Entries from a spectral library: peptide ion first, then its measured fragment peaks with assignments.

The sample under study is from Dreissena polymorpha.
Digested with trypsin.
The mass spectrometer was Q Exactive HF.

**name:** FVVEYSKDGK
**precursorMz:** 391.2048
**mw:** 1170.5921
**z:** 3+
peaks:
84.08 8 "K-17 immonium"
86.10 13
102.06 2 "E immonium"
103.05 1
120.08 89 "F immonium"
129.10 14 "y_1-18"
136.08 9 "Y immonium"
147.11 4 "y_1"
149.02 100
167.03 19
171.15 11 "internal VV-28"
172.08 7
175.12 5
199.14 4 "internal VV"
201.10 2
201.12 17 "internal VE-28"
204.13 11 "y_2"
214.56 3
216.13 4 "internal SK"
219.15 22 "a_2"
229.12 9 "internal VE"
247.14 3 "b_2"
253.17 8
270.19 7
319.16 6 "y_3"
363.19 1
404.70 3 "y_7-18(2+)"
406.19 8
447.26 3 "y_4"
494.23 4 "internal YSKD"
498.28 5
521.22 6
534.29 6 "y_5"
578.23 7
605.26 3
623.27 1
668.33 1
697.35 12 "y_6"
808.38 4 "y_7-18"
826.40 9 "y_7"
$$$$
P(correct): 99%

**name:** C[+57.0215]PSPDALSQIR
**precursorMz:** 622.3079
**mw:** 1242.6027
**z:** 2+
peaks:
86.10 38 "L/I immonium"
101.07 10 "Q immonium"
102.06 9
110.07 41
120.08 21
129.10 32
133.04 29 "a_1"
136.08 25
139.09 4
147.11 11
157.10 14 "internal PS-28"
167.08 10 "internal PS-18"
175.12 24 "y_1"
185.09 17 "internal PS"
201.12 10 "internal LS"
213.07 11
213.09 12 "internal PD"
230.10 12 "a_2"
232.11 26
240.08 8 "b_2-18"
241.06 23
244.17 5
258.09 27 "b_2"
282.11 5
288.20 4 "y_2"
327.11 5 "b_3-18"
328.10 9
345.12 60 "b_3"
450.25 28 "y_8(2+)"
503.29 32 "y_4"
540.18 4
542.30 4 "y_10(2+)"
613.30 14 "prec-18(2+)"
616.38 24 "y_5"
687.42 51 "y_6"
802.44 33 "y_7"
899.49 100 "y_8"
919.43 15
986.52 49 "y_9"
1083.57 10 "y_10"
$$$$
P(correct): 99%

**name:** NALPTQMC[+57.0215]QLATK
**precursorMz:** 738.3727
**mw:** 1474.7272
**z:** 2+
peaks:
110.07 41
120.08 26
127.09 55
129.10 55 "y_1-18"
130.09 26 "y_1-17"
136.08 32
147.11 20 "y_1"
157.10 20
158.09 59 "a_2"
175.12 41
185.09 22
186.09 87 "b_2"
198.12 46
226.12 44
232.14 30
240.13 35
281.16 25 "b_3-18"
282.14 34 "b_3-17"
299.17 79 "b_3"
327.17 22 "internal PTQ"
355.16 35
391.19 19
589.29 24 "y_10(2+)"
688.41 94
720.37 20 "y_6"
754.33 21
817.46 23
825.38 33
826.38 38
851.40 19 "y_7"
925.45 26
931.50 35
979.47 17 "y_8"
1032.55 48
1080.52 19 "y_9"
1103.58 40
1175.55 21
1177.57 100 "y_10"
1232.63 35
1272.58 27
$$$$
P(correct): 99%

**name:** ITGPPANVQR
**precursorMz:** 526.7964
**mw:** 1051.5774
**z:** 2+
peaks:
74.06 5 "T immonium"
84.04 3 "Q-17 immonium"
84.08 36
86.10 93 "L/I immonium"
101.07 3 "Q immonium"
110.07 17
120.08 3
126.06 8
127.09 50 "internal GP-28"
129.10 39
130.09 3
136.08 11
141.10 5
142.12 14
147.11 10
152.11 3
155.08 22 "internal GP"
175.12 24 "y_1"
183.12 3
187.14 30 "a_2"
195.11 3 "internal PP"
197.13 9 "b_2-18"
209.14 3
214.16 3
215.14 11 "b_2"
254.15 4 "b_3-18"
256.13 3 "internal TGP"
303.18 3 "y_2"
337.15 3
342.69 20 "y_6(2+)"
391.22 53 "y_7(2+)"
409.23 8
516.29 9 "y_4"
587.33 15 "y_5"
667.35 3 "y_6-17"
684.38 100 "y_6"
781.43 15 "y_7"
821.42 3 "y_8-17"
838.45 53 "y_8"
939.51 25 "y_9"
$$$$
P(correct): 99%